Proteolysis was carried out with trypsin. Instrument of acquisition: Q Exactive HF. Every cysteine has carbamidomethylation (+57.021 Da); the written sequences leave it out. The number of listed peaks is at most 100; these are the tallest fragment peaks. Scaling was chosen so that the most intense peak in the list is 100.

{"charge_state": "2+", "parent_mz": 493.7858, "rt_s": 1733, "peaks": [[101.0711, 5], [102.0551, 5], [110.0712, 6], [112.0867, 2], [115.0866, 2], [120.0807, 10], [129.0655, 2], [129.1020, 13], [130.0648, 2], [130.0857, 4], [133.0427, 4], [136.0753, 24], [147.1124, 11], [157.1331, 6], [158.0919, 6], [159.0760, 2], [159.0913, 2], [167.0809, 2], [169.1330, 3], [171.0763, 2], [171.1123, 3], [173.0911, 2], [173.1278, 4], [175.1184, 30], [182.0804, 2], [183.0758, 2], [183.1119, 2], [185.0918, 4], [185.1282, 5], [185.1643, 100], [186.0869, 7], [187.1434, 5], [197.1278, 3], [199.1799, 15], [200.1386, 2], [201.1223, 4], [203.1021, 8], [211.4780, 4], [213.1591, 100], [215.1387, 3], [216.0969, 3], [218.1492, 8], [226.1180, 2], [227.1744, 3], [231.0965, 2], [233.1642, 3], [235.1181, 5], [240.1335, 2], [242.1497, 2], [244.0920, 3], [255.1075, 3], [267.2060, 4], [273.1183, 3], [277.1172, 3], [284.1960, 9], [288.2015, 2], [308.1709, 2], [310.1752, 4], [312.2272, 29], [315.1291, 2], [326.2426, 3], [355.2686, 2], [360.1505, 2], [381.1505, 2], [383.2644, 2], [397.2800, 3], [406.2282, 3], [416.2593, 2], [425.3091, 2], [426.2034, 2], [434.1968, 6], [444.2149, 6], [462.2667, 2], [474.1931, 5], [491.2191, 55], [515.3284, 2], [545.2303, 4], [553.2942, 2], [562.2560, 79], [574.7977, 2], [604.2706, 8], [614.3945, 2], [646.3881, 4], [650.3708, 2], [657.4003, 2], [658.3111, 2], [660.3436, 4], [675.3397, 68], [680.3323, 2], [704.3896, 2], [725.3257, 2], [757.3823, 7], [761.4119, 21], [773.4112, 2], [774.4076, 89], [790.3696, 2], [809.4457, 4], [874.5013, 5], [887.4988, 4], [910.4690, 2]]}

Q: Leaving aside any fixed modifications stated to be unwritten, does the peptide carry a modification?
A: No modification to report.

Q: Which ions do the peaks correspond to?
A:
* 101.0711 = int. AG-28
* 112.0867 = imm(R-17)
* 129.0655 = int. AG
* 157.1331 = int. LA-28
* 158.0919 = y1-17
* 175.1184 = y1
* 185.1282 = int. LA
* 185.1643 = a2
* 186.0869 = int. AGG
* 213.1591 = b2
* 242.1497 = int. LAG
* 273.1183 = y2-17
* 284.1960 = int. VLA
* 312.2272 = b3
* 326.2426 = int. IVL
* 360.1505 = y3-17
* 397.2800 = int. IVLA
* 425.3091 = b4
* 434.1968 = y4
* 474.1931 = y5-17
* 491.2191 = y5
* 545.2303 = y6-17
* 562.2560 = y6
* 658.3111 = y7-17
* 675.3397 = y7
* 757.3823 = y8-17
* 774.4076 = y8
* 887.4988 = y9

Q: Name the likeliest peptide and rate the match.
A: VIVLAGGSDR (high, 99%)

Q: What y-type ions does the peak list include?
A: y1, y4, y5, y6, y7, y8 and y9.